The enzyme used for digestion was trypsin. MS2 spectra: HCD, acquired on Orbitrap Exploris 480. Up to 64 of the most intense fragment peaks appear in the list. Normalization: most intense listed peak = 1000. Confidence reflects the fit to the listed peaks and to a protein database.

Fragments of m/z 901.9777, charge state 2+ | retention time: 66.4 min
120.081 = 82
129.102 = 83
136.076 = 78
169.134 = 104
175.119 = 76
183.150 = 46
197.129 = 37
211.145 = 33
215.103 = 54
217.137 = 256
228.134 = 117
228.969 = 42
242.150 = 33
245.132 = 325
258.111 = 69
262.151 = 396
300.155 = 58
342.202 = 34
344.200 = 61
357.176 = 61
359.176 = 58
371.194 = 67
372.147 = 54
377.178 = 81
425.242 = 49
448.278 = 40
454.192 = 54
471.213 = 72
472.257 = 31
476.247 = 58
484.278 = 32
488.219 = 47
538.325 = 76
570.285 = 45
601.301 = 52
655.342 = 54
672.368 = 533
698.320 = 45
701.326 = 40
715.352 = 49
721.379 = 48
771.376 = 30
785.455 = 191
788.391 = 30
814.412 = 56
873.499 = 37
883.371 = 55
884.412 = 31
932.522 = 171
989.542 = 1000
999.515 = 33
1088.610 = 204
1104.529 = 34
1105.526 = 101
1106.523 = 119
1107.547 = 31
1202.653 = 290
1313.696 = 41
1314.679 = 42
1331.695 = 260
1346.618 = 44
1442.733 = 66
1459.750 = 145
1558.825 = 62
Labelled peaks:
175.119	y(1)
262.151	y(2)
377.178	y(3)
476.247	y(4)
672.368	y(6)
785.455	y(7)
932.522	y(8)
989.542	y(9)
1088.610	y(10)
1202.653	y(11)
1331.695	y(12)
1459.750	y(13)
1558.825	y(14)
245.132	b(2)
344.200	b(3)
472.257	b(4)
601.301	b(5)
814.412	b(7)
655.342	y(6)-NH3
1313.696	y(12)-H2O
1314.679	y(12)-NH3
1442.733	y(13)-NH3
721.379	y(13)-H2O++
698.320	b(6)-NH3
217.137	a(2)
169.134	int(PV-CO)
183.150	int(LP-CO)
197.129	int(PV)
211.145	int(LP)
215.103	int(VD)
228.134	int(VQ)
357.176	int(VQE)
359.176	int(MVQ)
488.219	int(MVQE)
120.081	F immonium
Call: IMVQENVGFLPVVDSR (0.99)
Modified residues: none
Formula: C80H131N21O24S
Calculated monoisotopic mass: 1801.9397 Da
Error: +0.7 ppm
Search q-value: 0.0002
Residues whose order the peaks leave open: I1-M2, P11-V12